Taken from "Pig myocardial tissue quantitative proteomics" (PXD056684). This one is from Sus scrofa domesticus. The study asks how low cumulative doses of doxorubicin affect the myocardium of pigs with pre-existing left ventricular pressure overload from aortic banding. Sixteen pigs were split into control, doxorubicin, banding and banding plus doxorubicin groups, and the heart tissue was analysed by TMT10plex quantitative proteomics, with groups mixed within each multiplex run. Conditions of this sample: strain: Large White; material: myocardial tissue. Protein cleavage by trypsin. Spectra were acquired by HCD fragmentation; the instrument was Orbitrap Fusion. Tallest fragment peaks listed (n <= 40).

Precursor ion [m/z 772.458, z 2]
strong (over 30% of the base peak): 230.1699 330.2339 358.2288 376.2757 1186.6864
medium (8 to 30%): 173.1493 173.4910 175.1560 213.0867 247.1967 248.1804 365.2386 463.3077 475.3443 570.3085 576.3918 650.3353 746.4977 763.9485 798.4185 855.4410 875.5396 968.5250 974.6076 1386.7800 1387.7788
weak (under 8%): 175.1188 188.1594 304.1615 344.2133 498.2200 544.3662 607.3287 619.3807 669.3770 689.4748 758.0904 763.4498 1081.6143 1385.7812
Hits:
  (+229.16)-QPDVEGILSK(+229.16), probability 0.99
Modified residues: a TMT 6/10/11-plex tag on the N-terminus and a TMT 6/10/11-plex tag on K10
Elemental formula: C63[13C]8H120N14[15N]2O21
Bond coverage: 8 of 9
Observed mass: 1542.901 Da
Residues the ladder does not order: P2-D3
Annotation: 213.0867 (PD internal) | 230.1699 (whole tag) | 330.2339 (a(1)) | 358.2288 (b(1)) | 365.2386 (y(5)-NH3 2+) | 376.2757 (y(1)) | 463.3077 (y(2)) | 498.2200 (PDVEG internal) | 570.3085 (b(3)) | 576.3918 (y(3)) | 669.3770 (b(4)) | 689.4748 (y(4)) | 746.4977 (y(5)) | 763.4498 (parent-H2O 2+) | 763.9485 (parent-NH3 2+) | 798.4185 (b(5)) | 855.4410 (b(6)) | 875.5396 (y(6)) | 968.5250 (b(7)) | 974.6076 (y(7)) | 1081.6143 (b(8)) | 1186.6864 (y(9))